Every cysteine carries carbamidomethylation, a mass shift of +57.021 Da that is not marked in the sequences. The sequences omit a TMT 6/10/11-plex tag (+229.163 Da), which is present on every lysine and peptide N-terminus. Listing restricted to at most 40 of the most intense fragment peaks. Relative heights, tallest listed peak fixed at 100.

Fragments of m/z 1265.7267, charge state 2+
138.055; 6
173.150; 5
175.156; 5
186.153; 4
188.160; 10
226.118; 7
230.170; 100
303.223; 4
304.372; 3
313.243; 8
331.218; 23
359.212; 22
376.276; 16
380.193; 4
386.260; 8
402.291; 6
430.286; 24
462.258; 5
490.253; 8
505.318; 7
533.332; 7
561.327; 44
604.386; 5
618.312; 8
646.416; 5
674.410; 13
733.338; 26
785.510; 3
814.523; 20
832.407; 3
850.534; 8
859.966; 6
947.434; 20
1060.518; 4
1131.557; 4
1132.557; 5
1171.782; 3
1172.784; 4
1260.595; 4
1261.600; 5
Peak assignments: 376.276 (y(1)), 505.318 (y(2)), 604.386 (y(3)), 814.523 (y(5)), 1171.782 (y(6)), 359.212 (b(1)), 490.253 (b(2)), 618.312 (b(3)), 733.338 (b(4)), 832.407 (b(5)), 947.434 (b(6)), 1060.518 (b(7)), 1131.557 (b(8)), 1260.595 (b(9)), 331.218 (a(1)), 462.258 (a(2)), 230.170 (cleaved tag), 1132.557 (b(8) iso1), 1172.784 (y(6) iso1), 1261.600 (b(9) iso1)
Best candidate: EMQDVDLAEVKPLVEK
Probability correct: 0.99
Monoisotopic mass: 2529.4333 Da
Backbone bonds with an ion: 14 of 15
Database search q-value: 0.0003
Protein: Protein NDRG1 (NDRG1, Q92597)
Location: 4-19
Precursor neutral mass: 2529.439 Da
Order not fixed by the main ion series: P12-L13

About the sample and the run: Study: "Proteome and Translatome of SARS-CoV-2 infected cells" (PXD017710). Origin (species): Homo sapiens. The sample: run type: fraction series; material: cells; fraction: 4. Proteins were proteolysed with trypsin. Fragment spectra were generated by HCD and measured on Q Exactive HF.